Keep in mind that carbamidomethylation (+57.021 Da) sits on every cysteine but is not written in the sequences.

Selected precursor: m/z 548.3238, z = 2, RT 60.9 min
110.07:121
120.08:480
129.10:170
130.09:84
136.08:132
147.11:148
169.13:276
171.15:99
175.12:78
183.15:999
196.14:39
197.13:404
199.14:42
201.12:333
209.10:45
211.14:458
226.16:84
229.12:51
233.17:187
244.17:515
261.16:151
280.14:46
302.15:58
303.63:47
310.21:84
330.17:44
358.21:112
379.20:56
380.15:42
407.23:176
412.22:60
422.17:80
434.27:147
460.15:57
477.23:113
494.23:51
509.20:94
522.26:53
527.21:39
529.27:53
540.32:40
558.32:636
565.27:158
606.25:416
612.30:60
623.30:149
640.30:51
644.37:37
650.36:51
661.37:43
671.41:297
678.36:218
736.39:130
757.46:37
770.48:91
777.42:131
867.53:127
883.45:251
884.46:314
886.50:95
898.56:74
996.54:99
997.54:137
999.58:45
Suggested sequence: DIPVIPGSGLK [0.99]
PTMs: none; Elemental formula: C50H86N12O15; Precursor error: -0.5 ppm; Share of listed intensity explained: 24%; Cleavages seen: 5 of 10; From protein: Elongation factor Tu (tuf, A0A857DGL7); Residues: 167-177; Taxon: Dehalobacter restrictus; Cleavage: one end was not made by the enzyme; Order taken from the database: D1-I2, P6-L10
Interpreted peaks: 129.10 -> y(1)-H2O; 130.09 -> y(1)-NH3; 147.11 -> y(1); 201.12 -> a(2); 229.12 -> b(2); 310.21 -> int. IPV; 407.23 -> b(4)-H2O; 412.22 -> int. PGSGL; 434.27 -> y(9)(2+); 540.32 -> y(6)-H2O; 558.32 -> y(6); 671.41 -> y(7); 770.48 -> y(8); 867.53 -> y(9)

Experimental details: The sample originates from Dehalobacter restrictus. Protease: trypsin. Fragmentation by HCD; spectra measured on Orbitrap Exploris 480.